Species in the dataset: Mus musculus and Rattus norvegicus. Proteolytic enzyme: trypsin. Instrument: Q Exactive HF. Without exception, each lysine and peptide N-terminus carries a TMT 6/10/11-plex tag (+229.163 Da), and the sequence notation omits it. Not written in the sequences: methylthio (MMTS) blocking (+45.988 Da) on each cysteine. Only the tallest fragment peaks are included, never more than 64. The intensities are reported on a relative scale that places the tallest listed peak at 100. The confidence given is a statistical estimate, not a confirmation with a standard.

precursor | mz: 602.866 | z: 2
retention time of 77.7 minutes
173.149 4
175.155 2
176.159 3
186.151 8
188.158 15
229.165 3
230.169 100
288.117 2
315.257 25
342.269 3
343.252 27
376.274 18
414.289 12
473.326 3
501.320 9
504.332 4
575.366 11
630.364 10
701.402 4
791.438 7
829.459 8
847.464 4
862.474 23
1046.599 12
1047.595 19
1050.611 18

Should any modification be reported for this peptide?
No, there is none to report.

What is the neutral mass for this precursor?
That works out to 1203.717 Da: (m/z − 1.00728) × 2.

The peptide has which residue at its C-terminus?
Residue: lysine (K).

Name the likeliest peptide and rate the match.
IASEAQK, near certain, 98%

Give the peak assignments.
whole tag at 230.169; int. ASE at 288.117; a1 at 315.257; b1 at 343.252; y1 at 376.274; b2 at 414.289; a3 at 473.326; b3 at 501.320; y2 at 504.332; y3 at 575.366; b4 at 630.364; b5 at 701.402; y5 at 791.438; b6 at 829.459; y6 at 862.474

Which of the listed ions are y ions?
y1, y2, y3, y5 and y6.

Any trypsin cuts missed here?
Missed sites: 0.

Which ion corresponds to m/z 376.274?
The peak at m/z 376.274 is y1: the last residue (K), charge 1+.

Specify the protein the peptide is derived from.
Myosin-6 (Myh6, Q02566, Mus musculus), residues 1637 to 1643 (shared; other genes: 4).